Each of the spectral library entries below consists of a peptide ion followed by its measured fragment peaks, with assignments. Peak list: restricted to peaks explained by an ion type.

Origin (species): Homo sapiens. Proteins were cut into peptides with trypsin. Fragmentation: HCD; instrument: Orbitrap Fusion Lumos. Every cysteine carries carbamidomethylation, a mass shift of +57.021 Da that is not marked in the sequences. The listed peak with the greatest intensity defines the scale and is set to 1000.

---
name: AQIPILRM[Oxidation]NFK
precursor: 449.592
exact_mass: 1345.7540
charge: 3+
masses: [120.081, 129.102, 147.113, 183.076, 200.103, 485.796, 517.795, 542.337, 542.839, 574.338, 629.854, 824.450, 937.539, 1034.587]
heights: [33, 73, 44, 219, 513, 294, 1000, 90, 95, 345, 200, 45, 45, 70]
label: ["imm F", "y1-H2O", "y1", "b2-NH3", "b2", "y8-CH4SO++", "y8++", "y9-CH4SO++", "y9-CH4SO++ isotope", "y9++", "y10-NH3++", "y6", "y7", "y8"]
Assignment confidence: secure, 99%